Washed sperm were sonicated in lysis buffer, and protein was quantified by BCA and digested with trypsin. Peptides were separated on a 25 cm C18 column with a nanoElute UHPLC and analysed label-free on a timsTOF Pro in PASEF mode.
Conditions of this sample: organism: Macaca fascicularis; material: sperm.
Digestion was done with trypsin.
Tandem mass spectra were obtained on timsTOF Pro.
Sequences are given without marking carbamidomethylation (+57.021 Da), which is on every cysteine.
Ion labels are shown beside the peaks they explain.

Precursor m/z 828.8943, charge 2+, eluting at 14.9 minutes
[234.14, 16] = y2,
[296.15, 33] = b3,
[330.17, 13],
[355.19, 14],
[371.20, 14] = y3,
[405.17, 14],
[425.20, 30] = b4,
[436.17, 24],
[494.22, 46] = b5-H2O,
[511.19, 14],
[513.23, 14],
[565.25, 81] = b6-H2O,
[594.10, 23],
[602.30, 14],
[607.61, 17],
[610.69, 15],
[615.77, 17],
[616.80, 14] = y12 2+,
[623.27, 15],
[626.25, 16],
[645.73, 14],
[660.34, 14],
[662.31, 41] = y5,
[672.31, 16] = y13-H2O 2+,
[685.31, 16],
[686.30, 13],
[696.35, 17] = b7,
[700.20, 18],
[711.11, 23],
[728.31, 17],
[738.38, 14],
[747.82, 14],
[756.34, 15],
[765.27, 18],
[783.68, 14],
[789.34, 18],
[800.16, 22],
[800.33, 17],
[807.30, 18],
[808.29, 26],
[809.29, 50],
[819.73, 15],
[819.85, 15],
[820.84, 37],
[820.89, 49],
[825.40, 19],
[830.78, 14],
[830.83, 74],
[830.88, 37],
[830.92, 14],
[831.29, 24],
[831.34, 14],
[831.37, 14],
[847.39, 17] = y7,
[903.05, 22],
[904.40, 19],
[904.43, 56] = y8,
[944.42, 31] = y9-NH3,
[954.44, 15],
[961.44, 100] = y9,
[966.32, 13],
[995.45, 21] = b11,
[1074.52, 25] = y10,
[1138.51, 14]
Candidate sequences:
1. (-18.01)-EAIESAIGGNAYQHSK (about even)